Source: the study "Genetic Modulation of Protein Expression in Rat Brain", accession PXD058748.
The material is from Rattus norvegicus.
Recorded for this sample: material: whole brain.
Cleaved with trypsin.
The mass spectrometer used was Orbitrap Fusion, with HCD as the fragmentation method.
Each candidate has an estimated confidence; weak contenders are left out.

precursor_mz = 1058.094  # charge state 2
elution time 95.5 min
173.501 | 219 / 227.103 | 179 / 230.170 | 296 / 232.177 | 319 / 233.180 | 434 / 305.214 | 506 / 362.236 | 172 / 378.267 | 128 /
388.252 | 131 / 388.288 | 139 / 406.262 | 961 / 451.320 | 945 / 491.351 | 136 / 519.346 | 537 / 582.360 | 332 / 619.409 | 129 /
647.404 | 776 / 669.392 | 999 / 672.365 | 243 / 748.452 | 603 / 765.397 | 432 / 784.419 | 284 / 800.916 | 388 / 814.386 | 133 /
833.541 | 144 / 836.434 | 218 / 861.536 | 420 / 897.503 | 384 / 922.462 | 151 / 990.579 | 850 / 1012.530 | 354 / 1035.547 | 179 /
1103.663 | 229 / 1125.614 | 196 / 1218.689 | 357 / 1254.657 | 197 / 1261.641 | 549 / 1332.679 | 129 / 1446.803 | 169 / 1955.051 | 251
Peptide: [+304.2071]-TLQTLEIDLDSMK[+304.2071]
Estimated confidence: 0.99
Alternative assignments: none
Elemental formula: C80[13C]14H161N17[15N]4O30S | Bonds covered: 12 of 12 | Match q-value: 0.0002 | From protein: Keratin, type I cytoskeletal 18 (Krt18, Q5BJY9) | Protein positions: 295-307 | Precursor neutral mass: 2114.173 Da
Fragment assignments:
- y1, 451.320
- y2, 582.360
- y3, 669.392
- y4, 784.419
- y5, 897.503
- y6, 1012.530
- y7, 1125.614
- y8, 1254.657
- b1, 406.262
- b2, 519.346
- b3, 647.404
- b4, 748.452
- b5, 861.536
- b6, 990.579
- b7, 1103.663
- b8, 1218.689
- b10, 1446.803
- a1, 378.267
- a2, 491.351
- a3, 619.409
- a5, 833.541
- cleaved tag, 305.214